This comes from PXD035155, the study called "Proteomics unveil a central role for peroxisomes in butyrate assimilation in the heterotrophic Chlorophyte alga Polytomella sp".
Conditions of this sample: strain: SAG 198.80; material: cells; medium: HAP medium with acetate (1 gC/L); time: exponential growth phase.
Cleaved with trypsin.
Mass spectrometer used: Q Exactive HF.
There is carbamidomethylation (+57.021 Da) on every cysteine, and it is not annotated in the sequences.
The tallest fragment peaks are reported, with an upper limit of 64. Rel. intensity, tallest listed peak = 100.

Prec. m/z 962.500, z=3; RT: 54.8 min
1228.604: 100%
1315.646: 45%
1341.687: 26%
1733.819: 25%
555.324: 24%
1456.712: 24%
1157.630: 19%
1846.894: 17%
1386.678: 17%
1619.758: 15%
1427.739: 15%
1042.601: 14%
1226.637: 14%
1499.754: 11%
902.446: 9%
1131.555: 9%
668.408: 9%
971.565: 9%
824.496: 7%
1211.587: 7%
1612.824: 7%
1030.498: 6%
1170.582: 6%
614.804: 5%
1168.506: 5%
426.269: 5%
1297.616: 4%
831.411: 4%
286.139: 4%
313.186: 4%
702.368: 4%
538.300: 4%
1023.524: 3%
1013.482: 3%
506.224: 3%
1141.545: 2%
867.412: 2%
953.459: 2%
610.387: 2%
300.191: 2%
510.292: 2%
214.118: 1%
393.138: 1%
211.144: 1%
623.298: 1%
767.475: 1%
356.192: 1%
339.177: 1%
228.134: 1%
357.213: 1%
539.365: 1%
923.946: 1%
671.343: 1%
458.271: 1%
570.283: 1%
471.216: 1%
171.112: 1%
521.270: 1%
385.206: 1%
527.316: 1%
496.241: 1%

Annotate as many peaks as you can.
171.112: b2
211.144: int. LP
228.134: int. VQ
286.139: b3
300.191: int. VSL
356.192: int. VQQ
357.213: a4
385.206: b4
393.138: int. NYD
471.216: int. DVQQ
496.241: b5-NH3
506.224: int. INYD
614.804: y10++
671.343: y11++
702.368: y5
831.411: y6
867.412: y14++
902.446: y7
923.946: y15++
1013.482: y8-NH3
1030.498: y8
1131.555: y9
1211.587: y10-NH3
1228.604: y10
1341.687: y11
1456.712: y12
1619.758: y13
1733.819: y14
1846.894: y15

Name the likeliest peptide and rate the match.
1) GIDVQQVSLVINYDLPTQAENYLHR [99%]

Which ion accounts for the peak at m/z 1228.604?
m/z 1228.604 is y10: the last 10 residues (PTQAENYLHR), charge 1+.